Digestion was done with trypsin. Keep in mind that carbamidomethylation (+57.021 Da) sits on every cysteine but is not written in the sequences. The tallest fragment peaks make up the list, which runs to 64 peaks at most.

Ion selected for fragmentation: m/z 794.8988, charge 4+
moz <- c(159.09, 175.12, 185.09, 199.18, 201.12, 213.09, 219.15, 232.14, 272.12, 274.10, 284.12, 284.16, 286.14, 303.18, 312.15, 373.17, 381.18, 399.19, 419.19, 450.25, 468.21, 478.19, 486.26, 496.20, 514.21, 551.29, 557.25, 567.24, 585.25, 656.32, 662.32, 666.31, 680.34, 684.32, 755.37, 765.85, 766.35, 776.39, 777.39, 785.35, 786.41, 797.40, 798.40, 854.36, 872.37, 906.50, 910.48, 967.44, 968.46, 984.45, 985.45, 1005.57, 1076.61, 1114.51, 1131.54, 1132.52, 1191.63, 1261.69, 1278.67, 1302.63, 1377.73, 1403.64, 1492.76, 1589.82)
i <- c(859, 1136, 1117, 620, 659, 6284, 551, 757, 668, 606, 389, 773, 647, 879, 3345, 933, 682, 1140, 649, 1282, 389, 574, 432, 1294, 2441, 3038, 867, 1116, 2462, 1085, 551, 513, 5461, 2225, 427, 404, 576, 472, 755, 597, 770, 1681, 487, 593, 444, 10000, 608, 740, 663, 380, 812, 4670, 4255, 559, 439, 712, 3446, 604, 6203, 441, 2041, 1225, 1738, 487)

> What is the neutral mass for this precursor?
That works out to 3175.566 Da: (m/z − 1.00728) × 4.

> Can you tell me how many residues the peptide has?
A total of 31 residues.

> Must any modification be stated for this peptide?
Yes; deamidation on N4.

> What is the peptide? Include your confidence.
{"ASEN(+0.98)GPDLSIFVGDLAPDVSDAVLLETFAGR": "probable, 85%"}

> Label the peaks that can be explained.
y1 = 175.12, internal PD-28 = 185.09, internal LS = 201.12, internal PD = 213.09, y2 = 232.14, internal VGD = 272.12, internal SDA = 274.10, internal APD = 284.12, internal GDL = 286.14, y3 = 303.18, internal PDV = 312.15, internal VSDA = 373.17, internal PDVS = 399.19, internal FVGD = 419.19, y4 = 450.25, internal PDVSD = 514.21, y5 = 551.29, internal PDVSDA = 585.25, y6-18 = 662.32, y6 = 680.34, y7-17 = 776.39, y15-18^2+ = 786.41, b9-18 = 854.36, b9 = 872.37, y8 = 906.50, b10-18 = 967.44, b10 = 985.45, y9 = 1005.57, y10 = 1076.61, b11-18 = 1114.51, b11 = 1132.52, y11 = 1191.63, y12 = 1278.67, y13 = 1377.73, b14 = 1403.64, y14 = 1492.76, y15 = 1589.82